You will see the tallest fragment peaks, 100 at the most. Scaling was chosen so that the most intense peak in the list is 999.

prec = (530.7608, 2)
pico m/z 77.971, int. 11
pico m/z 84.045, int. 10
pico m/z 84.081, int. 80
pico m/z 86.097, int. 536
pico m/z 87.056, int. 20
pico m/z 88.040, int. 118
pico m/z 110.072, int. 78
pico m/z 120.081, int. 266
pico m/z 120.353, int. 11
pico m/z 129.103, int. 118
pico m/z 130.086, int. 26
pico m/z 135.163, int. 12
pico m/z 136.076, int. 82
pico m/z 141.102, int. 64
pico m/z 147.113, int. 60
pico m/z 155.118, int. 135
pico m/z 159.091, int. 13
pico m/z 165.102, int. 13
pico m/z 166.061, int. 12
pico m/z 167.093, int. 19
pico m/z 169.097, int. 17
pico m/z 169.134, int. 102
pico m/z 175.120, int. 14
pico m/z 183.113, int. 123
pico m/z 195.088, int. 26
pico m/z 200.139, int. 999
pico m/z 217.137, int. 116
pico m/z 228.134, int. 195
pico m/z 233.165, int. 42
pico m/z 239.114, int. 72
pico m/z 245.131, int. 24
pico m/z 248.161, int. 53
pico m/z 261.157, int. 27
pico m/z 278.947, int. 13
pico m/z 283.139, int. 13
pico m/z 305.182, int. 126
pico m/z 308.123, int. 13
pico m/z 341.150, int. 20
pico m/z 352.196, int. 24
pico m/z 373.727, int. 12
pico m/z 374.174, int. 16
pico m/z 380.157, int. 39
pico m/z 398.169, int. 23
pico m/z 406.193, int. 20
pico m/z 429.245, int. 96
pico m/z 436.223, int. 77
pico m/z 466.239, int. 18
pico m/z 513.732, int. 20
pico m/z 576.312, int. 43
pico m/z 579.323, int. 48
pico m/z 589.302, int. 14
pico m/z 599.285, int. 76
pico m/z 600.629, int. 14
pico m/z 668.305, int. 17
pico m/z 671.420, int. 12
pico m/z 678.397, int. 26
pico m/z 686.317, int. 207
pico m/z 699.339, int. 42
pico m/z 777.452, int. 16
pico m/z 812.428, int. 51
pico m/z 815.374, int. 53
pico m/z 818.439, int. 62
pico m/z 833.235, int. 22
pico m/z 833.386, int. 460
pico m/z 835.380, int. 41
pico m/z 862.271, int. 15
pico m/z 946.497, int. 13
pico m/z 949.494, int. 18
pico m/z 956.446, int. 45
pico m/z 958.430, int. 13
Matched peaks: 147.11 -> y1 +K | 248.16 -> y2 +T | 305.18 -> y3 +G | 436.22 -> y4 +M | 599.29 -> y5 +Y | 686.32 -> y6 +S | 833.39 -> y7 +F | 228.13 -> b2 +NI | 129.10 -> y1-H2O | 130.09 -> y1-NH3 | 668.31 -> y6-H2O | 815.37 -> y7-H2O | 87.06 -> a1 | 200.14 -> a2 | 380.16 -> internal FSY-H2O | 398.17 -> internal FSY | 84.08 -> imm K-NH3 | 86.10 -> imm L/I | 120.08 -> imm F | 136.08 -> imm Y
Interpretation: NIFSYMGTK
Est. probability: 0.99
Close rivals: none found
Mods: none; Elemental formula: C48H73N11O14S; Bonds covered: 7 of 8; From protein: Pseudouridylate synthase 7 homolog (PUS7, Q96PZ0); Observed mass: 1059.507 Da

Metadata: In terms of species, the sample is from Homo sapiens. Sample details: run type: fraction series; strain: Hep3B; material: cells; health: hepatocellular carcinoma; method: Q Exactive, data-dependent LC-MS/MS; fraction: fraction 14. Peptide fragmentation: HCD.